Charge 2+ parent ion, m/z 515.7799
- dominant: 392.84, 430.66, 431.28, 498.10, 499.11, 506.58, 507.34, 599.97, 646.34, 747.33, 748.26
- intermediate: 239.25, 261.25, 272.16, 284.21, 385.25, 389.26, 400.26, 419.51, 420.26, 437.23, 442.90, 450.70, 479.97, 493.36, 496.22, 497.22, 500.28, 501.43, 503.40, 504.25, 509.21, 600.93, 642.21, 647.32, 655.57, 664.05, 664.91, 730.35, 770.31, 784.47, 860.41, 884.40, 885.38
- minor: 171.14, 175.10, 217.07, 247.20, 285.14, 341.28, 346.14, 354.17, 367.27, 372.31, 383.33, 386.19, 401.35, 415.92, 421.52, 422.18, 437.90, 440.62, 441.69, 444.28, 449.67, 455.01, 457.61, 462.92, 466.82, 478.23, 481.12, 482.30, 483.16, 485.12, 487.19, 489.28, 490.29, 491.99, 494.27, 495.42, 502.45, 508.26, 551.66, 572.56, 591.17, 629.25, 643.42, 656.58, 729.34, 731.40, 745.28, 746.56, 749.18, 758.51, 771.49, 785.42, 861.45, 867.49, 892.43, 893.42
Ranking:
1. GLITEQQNK - almost certain
Formula: C43H75N13O16
Calculated mass: 1029.5455 Da
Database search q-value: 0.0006
Species: Ceratopteris richardii
Order not shown by the fragments: G1-L2, E5-Q6
Assigned peaks: 171.14 -> b2, 261.25 -> y2, 284.21 -> b3, 367.27 -> b4-H2O, 385.25 -> b4, 386.19 -> b4 isotope, 389.26 -> y3, 430.66 -> y7²⁺, 496.22 -> b5-H2O, 497.22 -> b5-H2O isotope, 506.58 -> p-H2O²⁺, 629.25 -> y5-NH3, 642.21 -> b6, 646.34 -> y5, 647.32 -> y5 isotope, 729.34 -> y6-H2O, 730.35 -> y6-NH3, 731.40 -> y6-NH3 isotope, 747.33 -> y6, 748.26 -> y6 isotope, 770.31 -> b7, 771.49 -> b7 isotope, 860.41 -> y7, 861.45 -> y7 isotope, 884.40 -> b8

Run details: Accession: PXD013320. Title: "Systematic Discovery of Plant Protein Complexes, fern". Sampled organism(s): Ceratopteris richardii. The sample: run type: fraction series; material: frond extract; extract: native extract, size exclusion chromatography. The protease here was trypsin. Data acquired on Orbitrap Fusion. The fragment scans are low resolution (about ±0.5 m/z).